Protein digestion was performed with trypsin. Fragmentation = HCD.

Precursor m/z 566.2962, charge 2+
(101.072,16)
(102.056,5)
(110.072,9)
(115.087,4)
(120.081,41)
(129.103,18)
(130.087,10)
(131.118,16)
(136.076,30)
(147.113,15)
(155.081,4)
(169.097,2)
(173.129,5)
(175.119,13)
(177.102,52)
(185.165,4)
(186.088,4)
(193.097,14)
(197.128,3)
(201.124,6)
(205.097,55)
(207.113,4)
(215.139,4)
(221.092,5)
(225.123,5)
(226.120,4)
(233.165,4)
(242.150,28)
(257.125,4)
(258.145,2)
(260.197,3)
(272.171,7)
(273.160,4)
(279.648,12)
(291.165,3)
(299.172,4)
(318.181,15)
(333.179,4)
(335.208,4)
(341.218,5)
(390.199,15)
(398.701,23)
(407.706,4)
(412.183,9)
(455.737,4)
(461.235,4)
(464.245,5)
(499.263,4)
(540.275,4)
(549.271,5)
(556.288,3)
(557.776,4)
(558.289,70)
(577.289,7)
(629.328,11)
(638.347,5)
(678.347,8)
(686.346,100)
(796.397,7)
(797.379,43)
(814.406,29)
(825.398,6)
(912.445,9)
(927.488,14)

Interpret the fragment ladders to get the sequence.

Neutral mass 1130.578 Da (precursor m/z 566.2962, 2+).

With water plus a proton (19.018) as the starting point, the y ladder from the C-terminus reads:
y1 147.113: +128.095 = K
y(n) 333.179: +186.066 = maybe W, or A + D, or E + G; order not shown
y(n) 390.199: +57.020 = G
y(n) 461.235: +71.036 = A
y(n) 558.289: +97.054 = P
y(n) 629.328: +71.039 = A
y(n) 686.346: +57.018 = G
y(n) 814.406: +128.060 = Q
y(n) 927.488: +113.082 = L/I
Remainder from the last y ion to MH+: 204.10 = maybe F + G; order not shown

b series, read from the N-terminus, beginning at a proton (1.007):
b2 205.097: +204.090 = maybe F + G; order not shown
b3 318.181: +113.084 = L/I

These singly charged ions give only part of the sequence: [gap 204.090]LQGAPAG[gap 186.066]K. L is written for L/I.

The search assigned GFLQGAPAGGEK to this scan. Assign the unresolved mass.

GF weighs 204.090, for the gap of 204.090.
GE weighs 186.064, for the gap of 186.066.
Its calculated mass is 1130.572 Da, and the precursor gives 1130.578.

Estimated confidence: almost certain
Ion assignments:
101.072: immonium Q
102.056: immonium E
120.081: immonium F
129.103: y1-18
130.087: y1-17
147.113: y1
169.097: internal-AP
177.102: a2
186.088: internal-QG
205.097: b2
226.120: internal-GAP
242.150: internal-LQ
257.125: internal-QGA
258.145: y2-18
279.648: y6(2+)
299.172: internal-LQG
318.181: b3
333.179: y3
390.199: y4
398.701: y9-18(2+)
407.706: y9(2+)
412.183: internal-PAGGE
455.737: y10-17(2+)
461.235: y5
464.245: y10(2+)
540.275: y6-18
556.288: b6-18
557.776: precursor-17(2+)
558.289: y6
629.328: y7
686.346: y8
796.397: y9-18
797.379: y9-17
814.406: y9
927.488: y10